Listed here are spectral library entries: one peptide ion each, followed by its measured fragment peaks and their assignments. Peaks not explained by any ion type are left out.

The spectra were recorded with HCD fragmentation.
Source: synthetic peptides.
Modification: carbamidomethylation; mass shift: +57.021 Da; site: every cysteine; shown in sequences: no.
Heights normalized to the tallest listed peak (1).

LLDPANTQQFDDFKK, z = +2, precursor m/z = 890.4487
    mass_to_charge 129.1024 i 0.08 assignment y1-H2O
    mass_to_charge 147.1124 i 0.05 assignment y1
    mass_to_charge 199.1802 i 0.03 assignment a2
    mass_to_charge 227.1760 i 0.02 assignment b2
    mass_to_charge 342.2014 i 0.05 assignment b3
    mass_to_charge 422.2779 i 0.04 assignment y3
    mass_to_charge 537.3008 i 0.03 assignment y4
    mass_to_charge 624.3358 i 0.03 assignment b6
    mass_to_charge 710.8473 i 0.02 assignment y12-H2O++
    mass_to_charge 719.8511 i 1.00 assignment y12++
    mass_to_charge 768.8624 i 0.02 assignment y13-NH3++
    mass_to_charge 777.3641 i 0.30 assignment y13++
    mass_to_charge 799.3973 i 0.03 assignment y6
    mass_to_charge 833.9132 i 0.03 assignment y14++
    mass_to_charge 881.4368 i 0.34 assignment prec-H2O++
    mass_to_charge 927.4576 i 0.02 assignment y7
    mass_to_charge 1156.5691 i 0.03 assignment y9
    mass_to_charge 1243.6001 i 0.02 assignment b11
    mass_to_charge 1270.6191 i 0.03 assignment y10
    mass_to_charge 1438.7008 i 0.06 assignment y12
    mass_to_charge 1553.7220 i 0.02 assignment y13
Match confidence: 99%